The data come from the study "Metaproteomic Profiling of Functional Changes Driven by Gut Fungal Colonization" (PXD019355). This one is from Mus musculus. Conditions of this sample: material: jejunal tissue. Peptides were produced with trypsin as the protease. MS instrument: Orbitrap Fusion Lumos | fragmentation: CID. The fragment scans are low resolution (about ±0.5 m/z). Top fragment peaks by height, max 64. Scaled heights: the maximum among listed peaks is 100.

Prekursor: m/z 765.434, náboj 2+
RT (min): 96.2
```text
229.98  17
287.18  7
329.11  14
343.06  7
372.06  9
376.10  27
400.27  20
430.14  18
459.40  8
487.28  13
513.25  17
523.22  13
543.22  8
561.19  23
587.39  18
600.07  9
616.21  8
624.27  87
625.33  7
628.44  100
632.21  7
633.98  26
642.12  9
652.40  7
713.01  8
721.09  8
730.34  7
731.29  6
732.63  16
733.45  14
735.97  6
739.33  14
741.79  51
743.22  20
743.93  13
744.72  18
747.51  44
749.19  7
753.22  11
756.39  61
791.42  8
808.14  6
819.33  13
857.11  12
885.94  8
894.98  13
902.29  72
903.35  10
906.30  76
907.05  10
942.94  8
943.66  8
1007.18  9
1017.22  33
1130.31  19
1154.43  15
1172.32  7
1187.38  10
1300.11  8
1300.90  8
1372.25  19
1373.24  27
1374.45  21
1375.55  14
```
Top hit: [TMT6plex]-GLIDYDTFK[TMT6plex]
Certainty: 0.99
Lower-ranked matches: none in contention
Mods: a TMT 6/10/11-plex tag on the N-terminus and a TMT 6/10/11-plex tag on K9
Share of listed intensity explained: 41%
Bond coverage: 8 of 8
Species: Mus musculus
Observed mass: 1528.853 Da
Stretches of unproven order: none
Assignments:
376.10 y1
523.22 y2
624.27 y3
739.33 y4
902.29 y5
1017.22 y6
1130.31 y7
287.18 b1
400.27 b2
513.25 b3
791.42 b5
906.30 b6
1154.43 b8
372.06 a2
756.39 p-H2O 2+
625.33 y3 13C
903.35 y5 13C